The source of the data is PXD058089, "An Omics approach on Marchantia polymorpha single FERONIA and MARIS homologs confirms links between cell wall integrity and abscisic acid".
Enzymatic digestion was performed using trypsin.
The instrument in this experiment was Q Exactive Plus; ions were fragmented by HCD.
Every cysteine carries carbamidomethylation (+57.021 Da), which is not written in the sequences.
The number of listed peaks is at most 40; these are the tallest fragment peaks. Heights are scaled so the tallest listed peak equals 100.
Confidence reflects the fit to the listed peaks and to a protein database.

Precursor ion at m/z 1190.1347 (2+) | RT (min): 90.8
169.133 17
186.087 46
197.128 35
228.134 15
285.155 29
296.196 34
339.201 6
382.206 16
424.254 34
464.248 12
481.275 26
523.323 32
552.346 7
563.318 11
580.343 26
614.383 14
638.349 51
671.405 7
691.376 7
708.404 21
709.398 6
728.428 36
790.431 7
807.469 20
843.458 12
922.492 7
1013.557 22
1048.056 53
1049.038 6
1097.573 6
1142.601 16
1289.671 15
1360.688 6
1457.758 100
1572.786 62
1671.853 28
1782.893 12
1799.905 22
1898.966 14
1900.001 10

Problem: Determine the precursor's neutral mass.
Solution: 2378.255 Da, from (m/z − 1.00728) × 2.

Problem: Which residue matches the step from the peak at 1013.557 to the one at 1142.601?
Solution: They sit 129.044 apart, and that matches glutamate (E) (residue mass 129.043).

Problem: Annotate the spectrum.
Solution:
169.133,internal-VP-CO
186.087,b2
197.128,internal-VP
228.134,internal-VQ
285.155,b3
296.196,internal-VPV
382.206,b4
424.254,internal-PVVQ
464.248,b5-NH3
481.275,b5
523.323,internal-PVVQV
552.346,a6
563.318,b6-NH3
580.343,b6
614.383,y6
638.349,internal-PVVQVD
671.405,y7
691.376,b7-NH3
708.404,b7
728.428,y8
807.469,b8
843.458,y9
922.492,b9
1013.557,y11
1048.056,y21^2
1142.601,y12
1289.671,y13
1457.758,y15
1572.786,y16
1671.853,y17
1782.893,y18-NH3
1799.905,y18
1898.966,y19

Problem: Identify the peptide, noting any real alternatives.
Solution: ANVPVVQVDPAFEGLDGGPGSLIK
Chance of being right: 99%
Other contenders: none found

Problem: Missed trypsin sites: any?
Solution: No.

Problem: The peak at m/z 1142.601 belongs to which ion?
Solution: Ion y12 is the peak at m/z 1142.601: the last 12 residues (EGLDGGPGSLIK), charge 1+.

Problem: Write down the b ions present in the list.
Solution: b2, b3, b4, b5, b6, b7, b8 and b9.